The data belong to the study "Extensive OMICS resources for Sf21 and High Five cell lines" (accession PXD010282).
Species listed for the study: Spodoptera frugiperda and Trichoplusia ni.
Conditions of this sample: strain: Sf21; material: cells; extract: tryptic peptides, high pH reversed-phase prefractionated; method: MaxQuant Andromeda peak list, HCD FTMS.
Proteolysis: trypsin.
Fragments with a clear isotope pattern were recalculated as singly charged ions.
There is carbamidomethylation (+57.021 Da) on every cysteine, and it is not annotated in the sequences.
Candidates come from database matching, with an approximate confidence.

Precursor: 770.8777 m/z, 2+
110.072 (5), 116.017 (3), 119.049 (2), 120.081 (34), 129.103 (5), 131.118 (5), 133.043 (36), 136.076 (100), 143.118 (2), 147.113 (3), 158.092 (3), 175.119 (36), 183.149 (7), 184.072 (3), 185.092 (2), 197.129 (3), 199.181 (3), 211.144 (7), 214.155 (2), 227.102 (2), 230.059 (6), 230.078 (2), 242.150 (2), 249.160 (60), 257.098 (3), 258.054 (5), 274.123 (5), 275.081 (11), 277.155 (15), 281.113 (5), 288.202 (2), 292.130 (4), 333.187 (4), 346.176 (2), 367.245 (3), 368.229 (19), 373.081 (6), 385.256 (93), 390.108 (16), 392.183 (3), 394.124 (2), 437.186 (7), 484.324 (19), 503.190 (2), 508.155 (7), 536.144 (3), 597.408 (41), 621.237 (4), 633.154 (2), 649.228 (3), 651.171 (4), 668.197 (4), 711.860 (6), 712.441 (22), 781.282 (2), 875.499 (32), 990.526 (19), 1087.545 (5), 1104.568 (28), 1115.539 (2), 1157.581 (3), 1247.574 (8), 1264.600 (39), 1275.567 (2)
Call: YLCNDYDLVPIR, probability 99%
PTMs: only the fixed ones; Mass error: +1.1 ppm; Share of listed intensity explained: 82%; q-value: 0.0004
Peaks accounted for: 133.043 (Imm-C(cam)), 136.076 (Imm-Y), 158.092 (y1-NH3), 175.119 (y1), 183.149 (internal PI-CO), 197.129 (internal VP), 211.144 (internal PI), 230.078 (internal ND), 249.160 (a2), 274.123 (internal LC), 275.081 (internal CN), 277.155 (b2), 288.202 (y2), 367.245 (y3-H2O), 368.229 (y3-NH3), 385.256 (y3), 390.108 (internal CND), 392.183 (internal YDL), 394.124 (internal DYD), 437.186 (b3), 484.324 (y4), 503.190 (internal LCND), 597.408 (y5), 649.228 (b5-NH3), 712.441 (y6), 875.499 (y7), 990.526 (y8), 1087.545 (y9-NH3), 1104.568 (y9), 1247.574 (y10-NH3), 1264.600 (y10)